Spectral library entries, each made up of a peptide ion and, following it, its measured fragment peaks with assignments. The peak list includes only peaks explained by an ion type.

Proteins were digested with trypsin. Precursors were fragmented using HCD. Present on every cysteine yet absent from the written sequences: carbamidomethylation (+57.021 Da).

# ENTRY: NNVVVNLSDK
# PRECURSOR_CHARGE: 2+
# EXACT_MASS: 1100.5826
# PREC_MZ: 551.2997
#m/z,Rel. Int.,annotation
129.102,100,y1-H2O
130.086,18,y1-NH3
147.113,23,y1
173.129,26,internal-LS-CO
201.122,15,internal-LS
212.067,29,b2-NH3
214.119,13,internal-NV
228.135,13,internal-NL
229.093,56,b2
311.138,18,b3-NH3
313.186,20,internal-NVV
328.159,12,b3
349.169,18,y3
428.251,49,y8-H2O^2+
576.300,31,y5
675.368,43,y6
774.433,65,y7
873.510,15,y8
Confidence in the match: confident, 99%

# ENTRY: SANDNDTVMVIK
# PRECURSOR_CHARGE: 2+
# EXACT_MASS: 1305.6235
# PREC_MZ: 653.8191
#m/z,Rel. Int.,annotation
147.113,88,y1
159.076,100,b2
260.198,89,y2
359.265,64,y3
490.304,56,y4
690.421,52,y6
805.449,35,y7
1034.519,41,y9
Confidence in the match: confident, 99%

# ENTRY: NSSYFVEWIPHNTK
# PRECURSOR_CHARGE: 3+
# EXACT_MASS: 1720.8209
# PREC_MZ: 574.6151
#m/z,Rel. Int.,annotation
159.092,31,imm. W
174.087,21,a2
185.056,5,b2-NH3
201.123,6,internal-VE-CO
202.082,18,b2
219.148,13,internal-FV-CO
223.108,11,internal-SY-CO
229.118,4,internal-VE
235.119,18,internal-PH
247.145,7,internal-FV
251.103,8,internal-SY
271.103,7,b3-H2O
283.143,13,internal-YF-CO
298.661,10,y5^2+
311.139,7,internal-YF
316.130,5,internal-EW
349.160,7,internal-PHN
362.203,20,y3
376.186,8,internal-FVE
398.170,5,internal-SYF
450.211,4,internal-PHNT
499.263,13,y4
578.306,11,y5-H2O
596.315,100,y5
709.400,8,y6
895.481,8,y7
1024.522,10,y8
1123.591,4,y9
Confidence in the match: confident, 99%

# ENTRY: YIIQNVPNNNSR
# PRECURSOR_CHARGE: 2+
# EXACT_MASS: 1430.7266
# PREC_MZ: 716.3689
#m/z,Rel. Int.,annotation
175.119,9,y1
242.150,19,internal-IQ
249.159,49,a2
277.155,31,b2
351.166,7,y6^2+
684.309,15,y6-NH3
701.333,100,y6
800.394,16,y7
914.436,36,y8
1025.474,11,y9-NH3
1042.498,31,y9
1155.589,19,y10
Confidence in the match: confident, 99%

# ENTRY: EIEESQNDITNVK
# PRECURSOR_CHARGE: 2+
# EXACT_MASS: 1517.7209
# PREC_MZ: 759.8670
#m/z,Rel. Int.,annotation
215.139,100,a2
225.123,30,b2-H2O
243.134,20,b2
259.094,21,internal-EE
360.222,18,y3
461.270,38,y4
803.422,32,y7
1018.524,32,y9
1147.563,27,y10
1276.585,20,y11
Confidence in the match: confident, 99%